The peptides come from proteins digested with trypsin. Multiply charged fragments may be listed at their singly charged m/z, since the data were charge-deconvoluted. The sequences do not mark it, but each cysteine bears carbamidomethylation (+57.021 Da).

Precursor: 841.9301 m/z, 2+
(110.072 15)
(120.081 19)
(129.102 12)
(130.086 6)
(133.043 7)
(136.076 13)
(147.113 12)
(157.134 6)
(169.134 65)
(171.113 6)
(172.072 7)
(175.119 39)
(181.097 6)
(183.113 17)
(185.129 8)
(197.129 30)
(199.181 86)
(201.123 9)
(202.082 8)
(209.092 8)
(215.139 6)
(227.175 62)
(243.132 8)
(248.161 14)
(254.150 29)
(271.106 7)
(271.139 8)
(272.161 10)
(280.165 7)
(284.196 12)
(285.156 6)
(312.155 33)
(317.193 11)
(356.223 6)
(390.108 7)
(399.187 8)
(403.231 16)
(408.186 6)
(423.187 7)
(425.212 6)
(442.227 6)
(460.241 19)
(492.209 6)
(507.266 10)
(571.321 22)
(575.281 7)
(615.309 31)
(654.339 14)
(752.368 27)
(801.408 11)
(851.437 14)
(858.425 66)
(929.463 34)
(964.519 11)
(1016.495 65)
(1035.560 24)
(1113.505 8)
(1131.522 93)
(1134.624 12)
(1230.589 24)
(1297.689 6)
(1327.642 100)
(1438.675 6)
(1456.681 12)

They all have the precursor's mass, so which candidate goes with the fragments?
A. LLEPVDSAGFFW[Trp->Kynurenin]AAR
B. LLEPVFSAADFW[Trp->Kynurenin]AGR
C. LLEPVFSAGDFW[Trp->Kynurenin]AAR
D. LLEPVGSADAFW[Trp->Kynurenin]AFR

Option A, LLEPVDSAGFFW[Trp->Kynurenin]AAR.

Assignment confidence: 0.90
Explained peaks:
| m/z | ion |
|---|---|
| 175.119 | y1 +R |
| 317.193 | y3 +AA |
| 507.266 | y4 +W[Trp->Kynurenin] |
| 654.339 | y5 +F |
| 801.408 | y6 +F |
| 858.425 | y7 +G |
| 929.463 | y8 +A |
| 1016.495 | y9 +S |
| 1131.522 | y10 +D |
| 1230.589 | y11 +V |
| 1327.642 | y12 +P |
| 1456.681 | y13 +E |
| 227.175 | b2 +LL |
| 1113.505 | y10-18 |
| 1438.675 | y13-18 |
| 199.181 | a2 |
| 169.134 | internal PV-28 |
| 197.129 | internal PV |
| 215.139 | internal LE-28 |
| 243.132 | internal LE |
| 312.155 | internal PVD |
| 399.187 | internal PVDS |
| 120.081 | immonium F |